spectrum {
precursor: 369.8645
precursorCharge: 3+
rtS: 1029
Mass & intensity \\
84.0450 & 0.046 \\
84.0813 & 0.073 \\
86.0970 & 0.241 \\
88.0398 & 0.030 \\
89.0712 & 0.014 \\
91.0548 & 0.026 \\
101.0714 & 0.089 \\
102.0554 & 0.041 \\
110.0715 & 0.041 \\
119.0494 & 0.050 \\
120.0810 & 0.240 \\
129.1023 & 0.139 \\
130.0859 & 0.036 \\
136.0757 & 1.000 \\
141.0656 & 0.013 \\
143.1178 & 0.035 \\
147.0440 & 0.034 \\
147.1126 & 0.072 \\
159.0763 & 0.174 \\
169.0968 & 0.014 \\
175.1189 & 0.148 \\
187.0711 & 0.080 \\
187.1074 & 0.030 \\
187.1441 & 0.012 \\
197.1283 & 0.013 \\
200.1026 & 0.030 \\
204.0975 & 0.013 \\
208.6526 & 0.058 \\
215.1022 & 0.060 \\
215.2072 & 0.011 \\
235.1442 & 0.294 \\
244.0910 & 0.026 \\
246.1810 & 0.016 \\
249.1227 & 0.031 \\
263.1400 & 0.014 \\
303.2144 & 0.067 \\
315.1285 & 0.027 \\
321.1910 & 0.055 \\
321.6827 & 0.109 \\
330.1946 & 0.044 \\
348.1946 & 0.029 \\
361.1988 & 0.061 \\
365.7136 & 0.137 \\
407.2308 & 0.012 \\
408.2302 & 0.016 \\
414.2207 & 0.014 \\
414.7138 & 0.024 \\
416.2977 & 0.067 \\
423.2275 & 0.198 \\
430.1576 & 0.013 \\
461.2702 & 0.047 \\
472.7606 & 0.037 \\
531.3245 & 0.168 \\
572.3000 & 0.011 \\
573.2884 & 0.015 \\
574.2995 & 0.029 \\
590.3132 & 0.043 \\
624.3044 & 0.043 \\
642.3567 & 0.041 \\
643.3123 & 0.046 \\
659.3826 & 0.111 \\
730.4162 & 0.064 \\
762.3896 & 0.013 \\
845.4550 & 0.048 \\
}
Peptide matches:
* YVDAQDIKR (almost certain)
Monoisotopic mass: 1106.5720 Da; Precursor mass error: -0.3 ppm; Explained intensity: 75%; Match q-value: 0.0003; Observed mass: 1106.572 Da; Order not shown by the fragments: none
Fragment assignments:
84.05 imm(Q-NH3)
84.08 imm(K-NH3)
86.10 imm(L/I)
88.04 imm(D)
101.07 imm(Q)
136.08 imm(Y)
159.08 int(DA-CO)
175.12 y1
187.07 int(DA)
187.11 int(VD-CO)
200.10 int(AQ)
208.65 y3^2
215.10 int(VD)
235.14 a2
244.09 int(QD)
263.14 b2
303.21 y2
315.13 int(DAQ)
321.19 y5-H2O^2
321.68 y5-NH3^2
330.19 y5^2
365.71 y6^2
414.22 y7-H2O^2
414.71 y7-NH3^2
416.30 y3
423.23 y7^2
430.16 int(DAQD)
472.76 y8^2
531.32 y4
642.36 y5-NH3
659.38 y5
730.42 y6
845.46 y7

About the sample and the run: Protein cleavage by trypsin. For these measurements the instrument was Q Exactive HF.